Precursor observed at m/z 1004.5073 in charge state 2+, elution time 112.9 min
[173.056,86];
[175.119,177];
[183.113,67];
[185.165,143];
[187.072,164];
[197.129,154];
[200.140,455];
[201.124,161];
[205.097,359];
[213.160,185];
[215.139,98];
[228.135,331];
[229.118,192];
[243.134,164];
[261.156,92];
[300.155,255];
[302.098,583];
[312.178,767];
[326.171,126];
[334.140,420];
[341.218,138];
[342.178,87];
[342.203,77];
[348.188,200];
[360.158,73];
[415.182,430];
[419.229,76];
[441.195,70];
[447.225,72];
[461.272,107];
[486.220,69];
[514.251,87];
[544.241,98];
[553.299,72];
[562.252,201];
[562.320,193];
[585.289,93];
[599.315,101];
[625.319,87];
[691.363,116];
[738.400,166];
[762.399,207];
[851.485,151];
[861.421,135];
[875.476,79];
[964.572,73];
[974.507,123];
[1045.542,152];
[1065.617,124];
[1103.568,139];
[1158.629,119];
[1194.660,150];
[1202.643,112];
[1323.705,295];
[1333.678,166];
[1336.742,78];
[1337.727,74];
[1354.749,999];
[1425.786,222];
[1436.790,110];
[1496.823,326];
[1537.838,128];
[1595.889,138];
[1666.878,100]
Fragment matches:
| m/z | ion |
|---|---|
| 261.156 | y2 |
| 348.188 | y3 |
| 461.272 | y4 |
| 562.320 | y5 |
| 691.363 | y6 |
| 762.399 | y7 |
| 875.476 | y8 |
| 1103.568 | y10 |
| 1202.643 | y11 |
| 1333.678 | y12 |
| 205.097 | b2 |
| 334.140 | b3 |
| 447.225 | b4 |
| 562.252 | b5 |
| 544.241 | b5-H2O |
| 419.229 | a4 |
| 300.155 | GEI internal |
| 342.178 | NNI internal |
| 342.203 | IDI internal |
| 360.158 | DIM internal |
| 415.182 | GEID internal |
Likeliest peptide: FGEIDIMVNNIAETISNK
Match probability: 0.99
Monoisotopic mass: 2006.9983 Da
Mass error: +0.9 ppm
Explained intensity: 30%
Cleavages seen: 14 of 17
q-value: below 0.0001
Source protein: Lipid II isoglutaminyl synthase (glutamine-hydrolyzing) subunit MurT (murT, A0A0H3JUU7)
Taxon: Staphylococcus aureus
Residues whose order the peaks leave open: F1-G2, N17-K18

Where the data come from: Sampled organism(s): Staphylococcus aureus. Sample details: strain: SA191REV (sequence type 239); material: cells; medium: LB. The proteins had been digested by trypsin. Instrument for these spectra: Q Exactive HF.